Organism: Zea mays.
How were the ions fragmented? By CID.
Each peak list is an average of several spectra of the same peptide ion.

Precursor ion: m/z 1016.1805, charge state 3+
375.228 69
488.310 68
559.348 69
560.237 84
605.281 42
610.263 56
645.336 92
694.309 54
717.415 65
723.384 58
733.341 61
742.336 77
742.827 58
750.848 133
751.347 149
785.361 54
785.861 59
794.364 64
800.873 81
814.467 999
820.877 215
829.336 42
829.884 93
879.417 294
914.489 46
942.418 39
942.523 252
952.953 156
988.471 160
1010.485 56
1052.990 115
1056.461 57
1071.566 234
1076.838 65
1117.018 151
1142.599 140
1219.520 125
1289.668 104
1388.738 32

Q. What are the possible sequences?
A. HTFSSPGDLNYPAISAVFAEQPSAALTVR
ID confidence: 99%

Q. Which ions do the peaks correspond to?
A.
- y3, 375.228
- y4, 488.310
- y5, 559.348
- y7, 717.415
- y8, 814.467
- y9, 942.523
- y10, 1071.566
- y11, 1142.599
- y12, 1289.668
- y12^2, 645.336
- y13, 1388.738
- y18^2, 914.489
- b5, 560.237
- b8, 829.336
- b9, 942.418
- b10, 1056.461
- b11, 1219.520
- b11^2, 610.263
- b13^2, 694.309
- b14^2, 750.848
- b15^2, 794.364
- b16^2, 829.884
- b17^2, 879.417
- b18^2, 952.953
- b19^2, 988.471
- b20^2, 1052.990
- b21^2, 1117.018
- b14-17^2, 742.336
- b15-18^2, 785.361
- b16-18^2, 820.877
- prec-17^3, 1010.485
- b14-17^2 13C, 742.827
- b14^2 13C, 751.347
- b15-18^2 13C, 785.861

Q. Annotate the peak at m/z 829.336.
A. The peak at m/z 829.336 is b8: the first 8 residues (HTFSSPGD), charge 1+.